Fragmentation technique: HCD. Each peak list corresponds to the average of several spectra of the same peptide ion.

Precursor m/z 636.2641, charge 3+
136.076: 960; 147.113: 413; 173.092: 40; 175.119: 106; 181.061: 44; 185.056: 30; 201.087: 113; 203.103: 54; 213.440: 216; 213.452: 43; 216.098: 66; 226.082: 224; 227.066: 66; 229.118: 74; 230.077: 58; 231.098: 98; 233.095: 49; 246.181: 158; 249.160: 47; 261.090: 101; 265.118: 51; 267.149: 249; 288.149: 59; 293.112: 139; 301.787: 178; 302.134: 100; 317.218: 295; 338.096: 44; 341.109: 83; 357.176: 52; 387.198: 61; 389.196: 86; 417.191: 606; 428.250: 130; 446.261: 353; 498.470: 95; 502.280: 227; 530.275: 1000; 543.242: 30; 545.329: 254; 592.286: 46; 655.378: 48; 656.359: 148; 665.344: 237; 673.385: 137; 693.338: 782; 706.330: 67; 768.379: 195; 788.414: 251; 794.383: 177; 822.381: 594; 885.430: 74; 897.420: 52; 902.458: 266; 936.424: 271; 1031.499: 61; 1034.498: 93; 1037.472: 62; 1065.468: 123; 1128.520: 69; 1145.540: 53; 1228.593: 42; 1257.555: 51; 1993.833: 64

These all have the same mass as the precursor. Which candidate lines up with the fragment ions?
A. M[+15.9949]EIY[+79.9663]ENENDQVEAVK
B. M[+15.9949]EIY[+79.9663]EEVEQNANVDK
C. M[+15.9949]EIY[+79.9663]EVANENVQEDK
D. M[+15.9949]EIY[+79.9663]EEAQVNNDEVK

A

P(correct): 99%
Peaks accounted for: y1 at 147.113, y2 at 246.181, y3 at 317.218, y4 at 446.261, y5 at 545.329, y6 at 673.385, y7 at 788.414, y8 at 902.458, y9 at 1031.499, y10 at 1145.540, y4-H2O at 428.250, y6-H2O at 655.378, y6-NH3 at 656.359, y8-NH3 at 885.430, y10-NH3 at 1128.520, y11-NH3 at 1257.555, internal QVE at 357.176, imm. Y at 136.076